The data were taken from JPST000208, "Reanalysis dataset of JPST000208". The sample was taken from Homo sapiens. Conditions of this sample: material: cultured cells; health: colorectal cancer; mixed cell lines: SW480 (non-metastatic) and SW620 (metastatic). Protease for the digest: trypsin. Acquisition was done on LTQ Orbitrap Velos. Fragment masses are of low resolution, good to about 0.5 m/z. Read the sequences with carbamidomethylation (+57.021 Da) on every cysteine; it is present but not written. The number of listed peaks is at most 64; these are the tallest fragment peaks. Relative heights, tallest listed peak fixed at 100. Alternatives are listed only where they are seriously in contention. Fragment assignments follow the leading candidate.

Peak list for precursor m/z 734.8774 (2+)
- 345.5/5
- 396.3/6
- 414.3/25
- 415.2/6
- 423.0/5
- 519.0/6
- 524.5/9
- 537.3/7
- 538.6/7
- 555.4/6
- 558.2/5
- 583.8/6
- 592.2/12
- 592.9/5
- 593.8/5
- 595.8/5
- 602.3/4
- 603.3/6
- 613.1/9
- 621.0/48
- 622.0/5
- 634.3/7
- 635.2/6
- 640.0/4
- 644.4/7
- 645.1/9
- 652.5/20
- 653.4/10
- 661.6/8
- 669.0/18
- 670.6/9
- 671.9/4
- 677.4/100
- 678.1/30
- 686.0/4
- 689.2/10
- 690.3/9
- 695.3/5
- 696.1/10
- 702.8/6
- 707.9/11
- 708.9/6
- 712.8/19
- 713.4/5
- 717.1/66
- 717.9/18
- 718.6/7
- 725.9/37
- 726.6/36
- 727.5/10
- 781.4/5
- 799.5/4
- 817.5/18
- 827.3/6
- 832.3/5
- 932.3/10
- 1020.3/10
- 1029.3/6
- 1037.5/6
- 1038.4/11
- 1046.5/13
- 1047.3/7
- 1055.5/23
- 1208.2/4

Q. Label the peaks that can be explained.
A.
y4	414.3
y6 +ST	602.3
y7 +S	689.2
y8 +K	817.5
y9 +D	932.3
y10 +N	1046.5
y11(2+) +H	592.2
y12(2+) +G	621.0
y13(2+) +L	677.4
b5	537.3
b6 +D	652.5
b10	1055.5
y4-18	396.3
y8-18	799.5
b6-18	634.3
b10-18	1037.5
b10-17	1038.4
precursor-18(2+)	725.9
y4 M+1	415.2
b6 M+1	653.4
y10 M+1	1047.3

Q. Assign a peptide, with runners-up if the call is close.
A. DLGHNDKSSTPGLK
Confidence in the match: confident

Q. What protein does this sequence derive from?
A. Transducin-like enhancer protein 3 (TLE3, Q04726), residues 303 to 316.

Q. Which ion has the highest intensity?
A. m/z 677.4 is identified as y13(2+), representing the last 13 residues (LGHNDKSSTPGLK), charge 2+.

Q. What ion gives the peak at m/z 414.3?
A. The ion at m/z 414.3 is y4, corresponding to the last 4 residues (PGLK), charge 1+.